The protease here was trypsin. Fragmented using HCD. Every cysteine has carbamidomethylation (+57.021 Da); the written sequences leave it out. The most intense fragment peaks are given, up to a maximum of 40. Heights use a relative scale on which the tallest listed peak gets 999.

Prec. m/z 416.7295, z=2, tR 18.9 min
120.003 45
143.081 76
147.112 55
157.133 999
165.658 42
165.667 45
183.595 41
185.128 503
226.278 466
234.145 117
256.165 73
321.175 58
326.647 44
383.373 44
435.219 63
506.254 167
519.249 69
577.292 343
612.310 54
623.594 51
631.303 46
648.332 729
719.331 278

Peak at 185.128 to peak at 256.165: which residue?
The observed gap, 71.037, agrees with the residue mass of alanine (A), 71.037.

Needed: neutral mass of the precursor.
831.444 Da, found by subtracting 1.00728 from the m/z and multiplying the difference by 2.

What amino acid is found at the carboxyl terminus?
That is lysine (K).

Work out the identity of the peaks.
147.112 (y(1)); 234.145 (y(2)); 321.175 (y(3)); 435.219 (y(4)); 506.254 (y(5)); 577.292 (y(6)); 648.332 (y(7)); 185.128 (b(2)); 256.165 (b(3)); 631.303 (y(7)-NH3); 157.133 (a(2)); 143.081 (internal AA)

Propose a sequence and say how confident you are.
ALAAANSSK
Chance of being right: 99%

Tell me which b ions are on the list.
b2 and b3.

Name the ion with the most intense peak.
The peak at m/z 157.133 is assigned to a(2), which represents the first 2 residues (AL), charge 1+, minus CO.

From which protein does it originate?
40S ribosomal protein S25 (CHLRE_08g382500v5, A8IZ36, Chlamydomonas reinhardtii), residues 13 to 21.

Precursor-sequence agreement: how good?
-0.7 ppm, based on a calculated m/z of 416.7298.